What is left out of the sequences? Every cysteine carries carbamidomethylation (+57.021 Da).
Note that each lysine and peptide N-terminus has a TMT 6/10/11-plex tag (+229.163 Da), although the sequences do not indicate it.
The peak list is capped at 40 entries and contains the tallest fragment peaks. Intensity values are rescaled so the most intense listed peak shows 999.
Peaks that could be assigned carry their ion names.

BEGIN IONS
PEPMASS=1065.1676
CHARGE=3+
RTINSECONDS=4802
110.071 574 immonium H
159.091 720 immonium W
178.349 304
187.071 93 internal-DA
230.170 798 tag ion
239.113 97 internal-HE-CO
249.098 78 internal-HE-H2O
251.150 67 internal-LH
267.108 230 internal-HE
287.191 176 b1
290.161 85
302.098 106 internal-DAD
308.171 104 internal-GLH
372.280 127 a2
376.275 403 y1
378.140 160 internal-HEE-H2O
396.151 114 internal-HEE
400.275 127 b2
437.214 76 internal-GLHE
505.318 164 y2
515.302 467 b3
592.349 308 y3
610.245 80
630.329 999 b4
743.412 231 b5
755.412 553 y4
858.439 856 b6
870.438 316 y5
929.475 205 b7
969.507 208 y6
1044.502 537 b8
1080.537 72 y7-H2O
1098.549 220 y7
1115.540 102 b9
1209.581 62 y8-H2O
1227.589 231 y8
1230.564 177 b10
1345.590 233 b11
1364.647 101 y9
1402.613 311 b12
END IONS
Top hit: GLDDLDADADDGWAGLHEEVDYSEK
Posterior probability: 0.99
Other contenders: none found
Intensity explained: 96%; Protein: Protein PRRC2B (PRRC2B, Q5JSZ5); Protein's organism: Homo sapiens; Neutral mass: 3192.481 Da

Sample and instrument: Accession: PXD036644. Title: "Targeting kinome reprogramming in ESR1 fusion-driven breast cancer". The study's record names Homo sapiens and Mus musculus. Sample details: material: patient-derived xenograft tumor; clinical group: ER-positive breast cancer; fraction: 04. The enzyme used for digestion was trypsin. Acquired on LTQ Orbitrap with HCD.